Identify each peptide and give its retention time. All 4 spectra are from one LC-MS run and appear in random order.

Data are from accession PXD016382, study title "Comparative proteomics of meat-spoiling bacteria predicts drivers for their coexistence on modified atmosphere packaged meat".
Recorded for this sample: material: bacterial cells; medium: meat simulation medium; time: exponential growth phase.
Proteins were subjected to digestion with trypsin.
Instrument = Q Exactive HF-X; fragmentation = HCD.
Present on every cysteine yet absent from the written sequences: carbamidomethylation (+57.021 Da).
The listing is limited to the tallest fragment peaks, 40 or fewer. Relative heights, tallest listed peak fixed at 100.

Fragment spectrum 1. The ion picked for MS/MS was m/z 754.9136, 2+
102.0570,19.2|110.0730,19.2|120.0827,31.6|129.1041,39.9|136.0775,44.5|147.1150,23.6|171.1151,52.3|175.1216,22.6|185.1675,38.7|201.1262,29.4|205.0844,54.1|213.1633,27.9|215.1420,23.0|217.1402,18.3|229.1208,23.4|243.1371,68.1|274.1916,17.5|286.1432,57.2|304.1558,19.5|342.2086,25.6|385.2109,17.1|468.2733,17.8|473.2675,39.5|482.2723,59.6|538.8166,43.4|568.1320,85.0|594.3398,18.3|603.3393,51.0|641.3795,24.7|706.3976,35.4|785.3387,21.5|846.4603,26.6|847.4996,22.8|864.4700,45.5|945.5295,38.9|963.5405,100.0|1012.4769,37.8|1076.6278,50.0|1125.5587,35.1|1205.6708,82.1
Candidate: VLGHEGIGTVIEVAD - 99%
Ion assignments:
y2 205.0844
y3 304.1558
b2 213.1633
b7 706.3976
b9 864.4700
b10 963.5405
b10(2+) 482.2723
b11 1076.6278
b11(2+) 538.8166
b12 1205.6708
b12(2+) 603.3393
y3-H2O 286.1432
b9-H2O 846.4603
b10-H2O 945.5295
b10-H2O(2+) 473.2675
b12-H2O(2+) 594.3398
a2 185.1675
internal LG 171.1151
internal TV 201.1262
internal IE-CO 215.1420
internal EV 229.1208
internal IE 243.1371
internal VIE 342.2086
imm(E) 102.0570
imm(H) 110.0730
RT (min): 51.7

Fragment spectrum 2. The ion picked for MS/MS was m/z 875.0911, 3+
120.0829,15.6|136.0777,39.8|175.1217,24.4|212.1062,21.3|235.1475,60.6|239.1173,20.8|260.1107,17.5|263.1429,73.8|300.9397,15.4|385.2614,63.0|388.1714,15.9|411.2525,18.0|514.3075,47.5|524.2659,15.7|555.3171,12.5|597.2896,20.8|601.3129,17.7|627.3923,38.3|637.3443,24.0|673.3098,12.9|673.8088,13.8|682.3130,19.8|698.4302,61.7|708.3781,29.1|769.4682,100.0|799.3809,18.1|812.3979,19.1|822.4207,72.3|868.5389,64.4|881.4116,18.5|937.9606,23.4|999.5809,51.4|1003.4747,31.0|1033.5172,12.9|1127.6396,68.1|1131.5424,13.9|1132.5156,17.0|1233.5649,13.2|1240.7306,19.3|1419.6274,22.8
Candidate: VYVCNILTQLGETEGFSDADHVR - 90%
Ion assignments:
y1 175.1217
y3 411.2525
y7 799.3809
y9 1003.4747
y10 1132.5156
y11 1233.5649
y13 1419.6274
y16(2+) 881.4116
y17(2+) 937.9606
y20(2+) 1131.5424
b2 263.1429
a2 235.1475
internal CNI 388.1714
imm(F) 120.0829
imm(Y) 136.0777
RT (min): 58.9

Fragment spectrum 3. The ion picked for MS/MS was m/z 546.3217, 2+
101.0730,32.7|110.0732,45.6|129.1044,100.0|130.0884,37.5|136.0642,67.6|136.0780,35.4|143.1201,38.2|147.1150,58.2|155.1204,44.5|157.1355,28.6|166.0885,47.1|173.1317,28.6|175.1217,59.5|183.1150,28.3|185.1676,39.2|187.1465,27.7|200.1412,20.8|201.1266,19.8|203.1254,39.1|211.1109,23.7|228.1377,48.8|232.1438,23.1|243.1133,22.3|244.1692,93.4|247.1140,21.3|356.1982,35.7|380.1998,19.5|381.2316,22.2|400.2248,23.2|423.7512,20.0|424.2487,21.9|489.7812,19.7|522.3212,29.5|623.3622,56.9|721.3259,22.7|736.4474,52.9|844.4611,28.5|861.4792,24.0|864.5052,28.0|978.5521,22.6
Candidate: INQIELHPK - 99%
Ion assignments:
y1 147.1150
y2 244.1692
y3 381.2316
y5 623.3622
y6 736.4474
y7 864.5052
y8 978.5521
y8(2+) 489.7812
b2 228.1377
b3 356.1982
y1-H2O 129.1044
y1-NH3 130.0884
y7-H2O(2+) 423.7512
b2-NH3 211.1109
a2 200.1412
internal NQ 243.1133
internal ELH 380.1998
imm(Q) 101.0730
imm(H) 110.0732
RT (min): 33.0

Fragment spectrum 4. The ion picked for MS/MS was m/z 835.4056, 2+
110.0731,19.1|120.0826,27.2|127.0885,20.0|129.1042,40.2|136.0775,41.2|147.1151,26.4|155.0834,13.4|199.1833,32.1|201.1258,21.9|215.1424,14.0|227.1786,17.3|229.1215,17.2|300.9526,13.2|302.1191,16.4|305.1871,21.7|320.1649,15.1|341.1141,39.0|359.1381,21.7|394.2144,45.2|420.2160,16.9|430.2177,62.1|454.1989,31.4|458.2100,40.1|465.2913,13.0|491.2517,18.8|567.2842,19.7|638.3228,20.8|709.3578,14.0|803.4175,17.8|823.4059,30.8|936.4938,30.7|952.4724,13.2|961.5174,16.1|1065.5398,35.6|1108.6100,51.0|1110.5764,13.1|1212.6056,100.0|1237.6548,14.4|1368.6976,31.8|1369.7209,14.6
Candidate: GPM[+15.9949]GVFELNAFADGTK - 99%
Ion assignments:
y1 147.1151
y3 305.1871
y4 420.2160
y5 491.2517
y6 638.3228
y7 709.3578
y8 823.4059
y9 936.4938
y10 1065.5398
y11 1212.6056
y13 1368.6976
b2 155.0834
b3 302.1191
b4 359.1381
b5 458.2100
y1-H2O 129.1042
b5-CH4SO 394.2144
a2 127.0885
a5 430.2177
imm(F) 120.0826
RT (min): 55.2